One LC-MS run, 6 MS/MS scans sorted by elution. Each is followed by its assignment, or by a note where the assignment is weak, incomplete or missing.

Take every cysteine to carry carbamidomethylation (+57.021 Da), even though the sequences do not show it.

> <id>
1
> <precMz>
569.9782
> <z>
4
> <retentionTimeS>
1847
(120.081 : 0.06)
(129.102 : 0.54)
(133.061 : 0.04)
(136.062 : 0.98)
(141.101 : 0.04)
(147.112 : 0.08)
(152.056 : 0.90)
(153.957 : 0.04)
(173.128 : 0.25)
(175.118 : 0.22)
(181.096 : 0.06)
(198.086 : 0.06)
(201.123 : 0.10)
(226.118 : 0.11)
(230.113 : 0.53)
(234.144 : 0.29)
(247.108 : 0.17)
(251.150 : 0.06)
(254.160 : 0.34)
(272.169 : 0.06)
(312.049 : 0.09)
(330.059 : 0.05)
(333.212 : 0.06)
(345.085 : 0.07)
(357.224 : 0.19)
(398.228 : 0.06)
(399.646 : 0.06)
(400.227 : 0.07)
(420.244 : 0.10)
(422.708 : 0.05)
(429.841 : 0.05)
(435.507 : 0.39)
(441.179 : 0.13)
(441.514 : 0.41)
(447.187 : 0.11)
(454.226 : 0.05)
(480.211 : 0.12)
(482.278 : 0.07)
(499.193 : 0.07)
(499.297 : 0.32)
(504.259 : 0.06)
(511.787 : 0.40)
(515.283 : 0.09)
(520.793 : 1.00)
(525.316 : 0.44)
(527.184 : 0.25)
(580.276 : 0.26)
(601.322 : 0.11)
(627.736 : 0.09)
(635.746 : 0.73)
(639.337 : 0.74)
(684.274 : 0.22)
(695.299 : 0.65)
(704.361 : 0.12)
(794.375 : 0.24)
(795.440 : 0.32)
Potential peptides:
- EYDHMNGSRES[Phospho]PVDCSVSK, 65%
- EYDHMNGS[Phospho]RESPVDCSVSK, 20%
- another sequence or form, 15%
The site of the modification is ambiguous.
Interpreted peaks, assuming the first: 695.299: y6; 129.102: y1-H2O; 234.144: y2; 580.276: y5; 527.184: b4-H2O; 794.375: y7; 420.244: y4; 147.112: y1; 333.212: y3

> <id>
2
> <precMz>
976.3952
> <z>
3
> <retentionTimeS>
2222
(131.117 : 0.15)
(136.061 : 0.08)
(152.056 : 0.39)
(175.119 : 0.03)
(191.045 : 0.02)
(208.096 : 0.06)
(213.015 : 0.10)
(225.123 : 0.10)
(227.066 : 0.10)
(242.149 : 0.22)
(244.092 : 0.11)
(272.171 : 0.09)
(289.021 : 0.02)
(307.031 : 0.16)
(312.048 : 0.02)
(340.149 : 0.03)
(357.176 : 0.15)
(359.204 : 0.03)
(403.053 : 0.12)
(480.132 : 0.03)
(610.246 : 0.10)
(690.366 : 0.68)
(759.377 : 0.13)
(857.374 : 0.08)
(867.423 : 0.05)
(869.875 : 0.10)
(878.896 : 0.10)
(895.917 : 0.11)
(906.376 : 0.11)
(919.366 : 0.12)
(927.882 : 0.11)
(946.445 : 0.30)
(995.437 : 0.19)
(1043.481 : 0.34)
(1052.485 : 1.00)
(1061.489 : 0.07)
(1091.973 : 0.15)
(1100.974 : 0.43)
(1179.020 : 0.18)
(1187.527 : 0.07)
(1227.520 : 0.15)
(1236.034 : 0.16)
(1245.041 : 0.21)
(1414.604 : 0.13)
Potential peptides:
- LQDSS[Phospho]DPDTGSEEEGSSRLS[Phospho]PPHSPR, 35%
- LQDS[Phospho]SDPDTGSEEEGSSRLS[Phospho]PPHSPR, 30%
- LQDSS[Phospho]DPDTGSEEEGSS[Phospho]RLSPPHSPR, 5%
- LQDS[Phospho]SDPDTGSEEEGSS[Phospho]RLSPPHSPR, 5%
- another sequence or form, 25%
The site of the modification is ambiguous.
Interpreted peaks, assuming the first: 1052.485: y20-H3PO4²⁺; 690.366: y6; 946.445: y18-H3PO4²⁺; 242.149: b2; 995.437: y18²⁺; 357.176: b3; 895.917: y17-H3PO4²⁺; 244.092: int. QD; 225.123: b2-NH3; 272.171: y2; 857.374: y7; 867.423: y16-H3PO4²⁺; 359.204: y3; 340.149: b3-NH3; 175.119: y1

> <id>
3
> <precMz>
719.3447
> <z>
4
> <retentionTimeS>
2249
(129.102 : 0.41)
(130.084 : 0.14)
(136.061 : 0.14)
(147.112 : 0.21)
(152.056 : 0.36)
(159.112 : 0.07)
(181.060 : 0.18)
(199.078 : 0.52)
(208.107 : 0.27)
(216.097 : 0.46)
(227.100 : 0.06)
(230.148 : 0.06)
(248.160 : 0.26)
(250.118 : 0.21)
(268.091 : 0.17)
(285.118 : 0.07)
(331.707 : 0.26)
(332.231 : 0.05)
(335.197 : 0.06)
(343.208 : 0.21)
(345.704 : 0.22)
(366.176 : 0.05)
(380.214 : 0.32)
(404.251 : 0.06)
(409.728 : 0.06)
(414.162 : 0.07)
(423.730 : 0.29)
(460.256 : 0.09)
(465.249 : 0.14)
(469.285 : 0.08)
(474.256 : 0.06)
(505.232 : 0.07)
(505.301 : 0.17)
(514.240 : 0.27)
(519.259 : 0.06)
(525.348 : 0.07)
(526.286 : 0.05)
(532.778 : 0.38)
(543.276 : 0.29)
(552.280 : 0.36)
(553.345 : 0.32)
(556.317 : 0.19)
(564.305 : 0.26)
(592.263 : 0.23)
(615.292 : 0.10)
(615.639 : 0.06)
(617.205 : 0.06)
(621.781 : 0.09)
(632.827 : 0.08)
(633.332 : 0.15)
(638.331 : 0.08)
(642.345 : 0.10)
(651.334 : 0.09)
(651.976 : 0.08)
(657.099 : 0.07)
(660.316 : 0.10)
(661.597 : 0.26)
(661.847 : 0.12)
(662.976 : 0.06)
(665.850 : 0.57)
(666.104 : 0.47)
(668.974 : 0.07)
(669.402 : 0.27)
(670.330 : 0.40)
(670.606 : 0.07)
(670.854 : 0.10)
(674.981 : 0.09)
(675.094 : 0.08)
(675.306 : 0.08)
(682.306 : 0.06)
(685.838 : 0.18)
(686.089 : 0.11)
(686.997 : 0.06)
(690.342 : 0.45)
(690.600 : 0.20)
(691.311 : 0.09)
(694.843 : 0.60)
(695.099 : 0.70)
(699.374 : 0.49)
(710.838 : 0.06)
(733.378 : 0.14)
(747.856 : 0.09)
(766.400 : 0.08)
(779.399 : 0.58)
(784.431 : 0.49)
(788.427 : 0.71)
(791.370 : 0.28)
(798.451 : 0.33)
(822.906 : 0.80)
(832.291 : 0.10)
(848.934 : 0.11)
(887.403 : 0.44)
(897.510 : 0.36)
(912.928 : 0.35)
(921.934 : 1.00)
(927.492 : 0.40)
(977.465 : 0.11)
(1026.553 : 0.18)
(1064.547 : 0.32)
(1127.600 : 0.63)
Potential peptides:
- SVRPIHS[Phospho]STSS[Phospho]PTISIHEVGHTGVTK, 60%
- SVRPIHS[Phospho]ST[Phospho]SSPTISIHEVGHTGVTK, 10%
- SVRPIHS[Phospho]STS[Phospho]SPTISIHEVGHTGVTK, 10%
- SVRPIHSS[Phospho]TSS[Phospho]PTISIHEVGHTGVTK, 5%
The site of the modification is ambiguous.
Interpreted peaks, assuming the first: 788.427: y15²⁺; 695.099: p-H3PO4⁴⁺ iso1; 694.843: p-H3PO4⁴⁺; 699.374: y7; 129.102: y1-H2O; 927.492: y9; 532.778: y10²⁺; 798.451: y8; 380.214: b7-H3PO4²⁺; 1064.547: y10; 553.345: b5; 423.730: b8-H3PO4²⁺; 514.240: b9-H2O²⁺; 248.160: y2; 345.704: b6²⁺; 147.112: y1; 343.208: b3; 505.301: y5; 130.084: y1-NH3; 642.345: y6; 632.827: y12²⁺; 525.348: a5; 159.112: a2; 404.251: y4; 474.256: b9-H3PO4²⁺; 230.148: y2-H2O; 366.176: int. HEV

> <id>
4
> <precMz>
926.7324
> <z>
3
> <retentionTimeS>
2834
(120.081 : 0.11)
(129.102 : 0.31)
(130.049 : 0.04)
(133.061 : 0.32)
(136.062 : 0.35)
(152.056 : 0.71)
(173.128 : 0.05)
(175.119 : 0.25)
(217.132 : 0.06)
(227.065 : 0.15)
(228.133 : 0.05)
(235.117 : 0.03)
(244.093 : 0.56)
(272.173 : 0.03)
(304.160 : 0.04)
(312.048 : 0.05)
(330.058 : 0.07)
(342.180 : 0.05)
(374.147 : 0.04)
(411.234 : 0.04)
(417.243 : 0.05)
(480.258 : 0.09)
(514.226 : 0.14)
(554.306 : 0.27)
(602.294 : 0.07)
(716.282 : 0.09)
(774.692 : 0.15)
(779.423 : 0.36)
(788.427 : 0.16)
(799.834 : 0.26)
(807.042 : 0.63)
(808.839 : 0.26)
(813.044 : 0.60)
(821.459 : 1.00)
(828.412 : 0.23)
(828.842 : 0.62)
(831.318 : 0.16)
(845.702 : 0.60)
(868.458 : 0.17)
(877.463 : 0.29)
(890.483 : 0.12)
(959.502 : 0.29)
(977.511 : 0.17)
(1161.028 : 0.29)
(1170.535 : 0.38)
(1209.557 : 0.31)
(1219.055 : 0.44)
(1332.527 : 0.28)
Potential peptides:
- DQPPFGDSDDSVEADKSS[Phospho]PGIHLER, 90%
Monoisotopic mass: 2777.1818 Da; Explained intensity: 38%; Order not shown by the fragments: D1-Q2, P3-D15, K16-S18, P19-I21
Interpreted peaks: 821.459: y7; 845.702: y23³⁺; 244.093: b2; 1219.055: y23-H3PO4²⁺; 1170.535: y22-H3PO4²⁺; 554.306: y4; 175.119: y1; 977.511: y9-H3PO4; 227.065: b2-NH3; 514.226: int. PPFGD; 890.483: y8-H3PO4; 120.081: immonium F; 602.294: y10²⁺; 342.180: int. PPF; 417.243: y3; 304.160: y2; 411.234: y7²⁺

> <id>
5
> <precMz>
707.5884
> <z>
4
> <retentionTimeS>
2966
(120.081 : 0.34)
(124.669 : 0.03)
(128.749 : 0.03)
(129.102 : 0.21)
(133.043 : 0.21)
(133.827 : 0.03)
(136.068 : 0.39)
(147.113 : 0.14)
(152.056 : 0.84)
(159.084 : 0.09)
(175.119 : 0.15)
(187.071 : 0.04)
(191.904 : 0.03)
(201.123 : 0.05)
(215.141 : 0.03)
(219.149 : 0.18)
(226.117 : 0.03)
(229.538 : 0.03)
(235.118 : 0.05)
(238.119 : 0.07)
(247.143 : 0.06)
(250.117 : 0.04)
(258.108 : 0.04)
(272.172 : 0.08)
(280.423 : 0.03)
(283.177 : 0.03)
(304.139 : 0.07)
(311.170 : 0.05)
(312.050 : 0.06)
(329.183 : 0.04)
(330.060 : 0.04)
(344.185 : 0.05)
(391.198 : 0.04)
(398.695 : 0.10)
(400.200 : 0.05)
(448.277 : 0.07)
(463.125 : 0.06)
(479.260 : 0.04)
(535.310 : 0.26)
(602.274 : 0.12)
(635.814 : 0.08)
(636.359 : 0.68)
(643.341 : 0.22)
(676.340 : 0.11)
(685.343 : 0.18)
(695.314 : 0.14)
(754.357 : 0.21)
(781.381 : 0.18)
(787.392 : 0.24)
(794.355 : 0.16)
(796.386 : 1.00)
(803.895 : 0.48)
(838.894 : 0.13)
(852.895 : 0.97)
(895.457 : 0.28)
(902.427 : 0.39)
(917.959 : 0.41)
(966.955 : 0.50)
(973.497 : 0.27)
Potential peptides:
- APS[Phospho]PHVVQENLHSEVVEVCTSSTLK, 95%
Monoisotopic mass: 2826.3259 Da; Explained intensity: 60%; Order not shown by the fragments: A1-H12, E14-V15, S22-L24
Interpreted peaks: 796.386: y7; 852.895: b15²⁺; 636.359: y6; 966.955: b17²⁺; 803.895: b15-H3PO4²⁺; 917.959: b17-H3PO4²⁺; 902.427: b16²⁺; 895.457: y8; 535.310: y5; 129.102: y1-H2O; 754.357: b14-H3PO4²⁺; 133.043: immonium C(cam); 794.355: b14-H2O²⁺; 695.314: b12²⁺; 147.113: y1; 676.340: y12²⁺; 398.695: y7²⁺; 448.277: y4; 238.119: b3-H3PO4; 235.118: int. PH; 258.108: int. QE; 215.141: int. TL

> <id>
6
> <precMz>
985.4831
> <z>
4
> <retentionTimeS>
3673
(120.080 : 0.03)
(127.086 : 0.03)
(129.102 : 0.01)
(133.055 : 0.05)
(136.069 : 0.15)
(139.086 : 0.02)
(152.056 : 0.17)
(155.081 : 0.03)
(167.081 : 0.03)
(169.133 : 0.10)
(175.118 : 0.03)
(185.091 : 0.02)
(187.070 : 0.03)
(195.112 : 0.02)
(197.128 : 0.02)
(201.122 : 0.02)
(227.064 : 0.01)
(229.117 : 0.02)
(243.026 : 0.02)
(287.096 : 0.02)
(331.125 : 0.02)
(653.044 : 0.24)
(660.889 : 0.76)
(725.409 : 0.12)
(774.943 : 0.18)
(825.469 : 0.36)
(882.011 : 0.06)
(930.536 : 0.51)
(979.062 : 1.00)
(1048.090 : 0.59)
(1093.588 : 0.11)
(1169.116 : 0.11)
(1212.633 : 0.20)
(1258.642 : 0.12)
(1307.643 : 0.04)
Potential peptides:
- GPLSQNGSFGPSPVSGGECS[Phospho]PPLTVEPPVRPLSATLNR, 85%
- another sequence or form, 15%
Monoisotopic mass: 3937.9034 Da; Explained intensity: 74%; Order not shown by the fragments: G1-P2, L3-V14, S15-S20, P27-N37
Interpreted peaks: 979.062: y18²⁺; 660.889: y12²⁺; 930.536: y17²⁺; 825.469: y15²⁺; 653.044: y18³⁺; 774.943: y14²⁺; 1258.642: y24-H3PO4²⁺; 725.409: y13²⁺; 1093.588: y20-H3PO4²⁺; 169.133: int. PV-CO; 882.011: y16²⁺; 1307.643: y24²⁺; 120.080: immonium F; 175.118: y1; 155.081: b2; 187.070: int. GE; 167.081: int. PS-H2O; 127.086: a2; 331.125: int. SGGE; 229.117: int. VE; 197.128: int. PV; 195.112: int. PP; 201.122: int. LS; 185.091: int. PS

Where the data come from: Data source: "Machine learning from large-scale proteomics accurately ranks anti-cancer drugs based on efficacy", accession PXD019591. Organism: Homo sapiens. Experimental condition: material: cancer cell line. The protease here was trypsin. Acquired on Q Exactive Plus.